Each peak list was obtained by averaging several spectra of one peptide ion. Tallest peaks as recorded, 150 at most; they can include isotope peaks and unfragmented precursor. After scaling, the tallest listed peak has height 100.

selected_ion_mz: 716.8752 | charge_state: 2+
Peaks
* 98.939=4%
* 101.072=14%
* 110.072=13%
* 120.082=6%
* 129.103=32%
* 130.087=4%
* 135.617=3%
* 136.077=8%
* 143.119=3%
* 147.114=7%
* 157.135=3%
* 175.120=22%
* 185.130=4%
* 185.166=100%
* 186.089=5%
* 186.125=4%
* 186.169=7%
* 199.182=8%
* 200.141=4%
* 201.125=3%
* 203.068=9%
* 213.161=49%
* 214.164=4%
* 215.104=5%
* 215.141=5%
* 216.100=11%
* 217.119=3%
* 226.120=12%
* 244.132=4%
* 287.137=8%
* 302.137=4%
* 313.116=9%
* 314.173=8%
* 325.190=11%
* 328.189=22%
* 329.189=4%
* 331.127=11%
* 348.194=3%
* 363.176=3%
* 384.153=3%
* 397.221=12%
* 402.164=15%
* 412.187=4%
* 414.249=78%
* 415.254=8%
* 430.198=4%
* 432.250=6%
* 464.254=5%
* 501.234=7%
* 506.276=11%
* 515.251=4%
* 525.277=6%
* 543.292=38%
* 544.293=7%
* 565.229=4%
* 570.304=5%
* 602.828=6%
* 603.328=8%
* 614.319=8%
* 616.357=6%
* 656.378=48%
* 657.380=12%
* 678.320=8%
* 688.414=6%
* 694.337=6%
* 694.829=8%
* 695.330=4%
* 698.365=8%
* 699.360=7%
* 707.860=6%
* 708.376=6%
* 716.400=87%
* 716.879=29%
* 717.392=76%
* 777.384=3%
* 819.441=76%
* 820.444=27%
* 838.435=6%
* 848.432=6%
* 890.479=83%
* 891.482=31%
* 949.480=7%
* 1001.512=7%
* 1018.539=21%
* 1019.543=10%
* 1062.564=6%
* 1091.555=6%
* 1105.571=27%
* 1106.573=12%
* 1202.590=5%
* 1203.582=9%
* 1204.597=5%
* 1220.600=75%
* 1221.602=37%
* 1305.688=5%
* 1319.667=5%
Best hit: IVDSQAYLEPAAR, 0.99
Calculated mass: 1431.7358 Da
Fragment matches:
- 101.07: immonium Q
- 136.08: immonium Y
- 175.12: y(1)+
- 185.17: a(2)+
- 186.17: a(2)+ 13C
- 203.07: int DS
- 213.16: b(2)+
- 214.16: b(2)+ 13C
- 215.10: int VD
- 216.10: int SQ
- 287.14: int SQA
- 302.14: int VDS
- 313.12: int DSQ-H2O
- 328.19: b(3)+
- 329.19: b(3)+ 13C
- 331.13: int DSQ
- 348.19: int AYL
- 402.16: int DSQA
- 414.25: y(4)+
- 415.25: y(4)+ 13C
- 430.20: int VDSQ
- 614.32: b(6)+
- 656.38: y(6)+
- 657.38: y(6)+ 13C
- 716.88: precursor++
- 777.38: b(7)+
- 819.44: y(7)+
- 820.44: y(7)+ 13C
- 1018.54: y(9)+
- 1019.54: y(9)+ 13C
- 1105.57: y(10)+
- 1106.57: y(10)+ 13C
- 1202.59: y(11)-H2O+
- 1203.58: y(11)-NH3+
- 1204.60: y(11)-NH3+ 13C
- 1220.60: y(11)+
- 1221.60: y(11)+ 13C
- 1319.67: y(12)+

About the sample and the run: Material from Escherichia coli was analysed. The method of fragmentation was HCD.